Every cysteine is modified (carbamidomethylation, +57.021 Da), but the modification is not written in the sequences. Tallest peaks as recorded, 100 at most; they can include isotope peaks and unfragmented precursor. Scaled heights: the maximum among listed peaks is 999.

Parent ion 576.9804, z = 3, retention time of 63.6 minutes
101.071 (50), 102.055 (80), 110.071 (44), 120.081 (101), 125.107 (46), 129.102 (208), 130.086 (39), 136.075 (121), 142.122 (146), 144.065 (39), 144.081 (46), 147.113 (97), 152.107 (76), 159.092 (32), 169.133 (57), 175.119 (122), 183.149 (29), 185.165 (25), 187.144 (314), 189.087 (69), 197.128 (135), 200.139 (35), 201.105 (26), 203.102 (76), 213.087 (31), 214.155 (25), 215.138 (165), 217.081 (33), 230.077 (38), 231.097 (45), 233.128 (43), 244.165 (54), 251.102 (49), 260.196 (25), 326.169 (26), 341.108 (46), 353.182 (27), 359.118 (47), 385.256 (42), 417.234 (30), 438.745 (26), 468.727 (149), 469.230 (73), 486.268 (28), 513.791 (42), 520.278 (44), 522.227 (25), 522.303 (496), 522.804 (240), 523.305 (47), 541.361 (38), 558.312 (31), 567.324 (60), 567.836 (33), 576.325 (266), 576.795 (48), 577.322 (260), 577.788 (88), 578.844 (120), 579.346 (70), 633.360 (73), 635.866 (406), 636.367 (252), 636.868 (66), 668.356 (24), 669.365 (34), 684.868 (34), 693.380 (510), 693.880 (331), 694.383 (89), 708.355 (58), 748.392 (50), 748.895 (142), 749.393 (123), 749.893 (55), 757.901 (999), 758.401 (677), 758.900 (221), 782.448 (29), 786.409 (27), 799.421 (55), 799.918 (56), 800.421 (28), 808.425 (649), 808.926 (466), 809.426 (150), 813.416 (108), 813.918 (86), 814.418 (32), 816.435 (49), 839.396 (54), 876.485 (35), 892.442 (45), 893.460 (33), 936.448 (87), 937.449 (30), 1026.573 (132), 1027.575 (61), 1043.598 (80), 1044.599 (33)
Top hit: LTEDNLPIYERPIR
Match probability: 99%
Alternatives: none
PTMs: none
Error: -0.7 ppm
Matched intensity: 71%
Backbone bonds with an ion: 10 of 13
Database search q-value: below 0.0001
Measured neutral mass: 1727.919 Da
Order taken from the database: P7-I8, Y9-E10, P12-I13
Fragment assignments:
ion	m/z
imm. E	102.06
imm. Y	136.08
y1	175.12
a2	187.14
b2-H2O	197.13
int(TE-CO)	203.10
int(TE-H2O)	213.09
b2	215.14
int(DN)	230.08
int(TE)	231.10
b3-H2O	326.17
int(EDN-H2O)	341.11
int(EDN)	359.12
y3	385.26
y6 2+	417.23
y8-NH3 2+	513.79
y8 2+	522.30
y8 2+ isotope	522.80
y8 2+ 2nd isotope	523.31
y4	541.36
y9 2+	578.84
y9 2+ isotope	579.35
y10 2+	635.87
y10 2+ isotope	636.37
y10 2+ 2nd isotope	636.87
y11-NH3 2+	684.87
y11 2+	693.38
y11 2+ isotope	693.88
y11 2+ 2nd isotope	694.38
y12-H2O 2+	748.90
y12-H2O 2+ isotope	749.39
y12-H2O 2+ 2nd isotope	749.89
y12 2+	757.90
y12 2+ isotope	758.40
y12 2+ 2nd isotope	758.90
y13-H2O 2+	799.42
y13-H2O 2+ isotope	799.92
y13-H2O 2+ 2nd isotope	800.42
y13 2+	808.43
y13 2+ isotope	808.93
y13 2+ 2nd isotope	809.43
y6-NH3	816.44
y8-NH3	1026.57
y8-NH3 isotope	1027.58
y8	1043.60
y8 isotope	1044.60

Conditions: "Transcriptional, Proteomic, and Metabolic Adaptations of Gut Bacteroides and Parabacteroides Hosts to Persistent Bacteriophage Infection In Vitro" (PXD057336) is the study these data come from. Digestion: trypsin. Peptides were fragmented with HCD and the spectra were recorded on Orbitrap Exploris 480.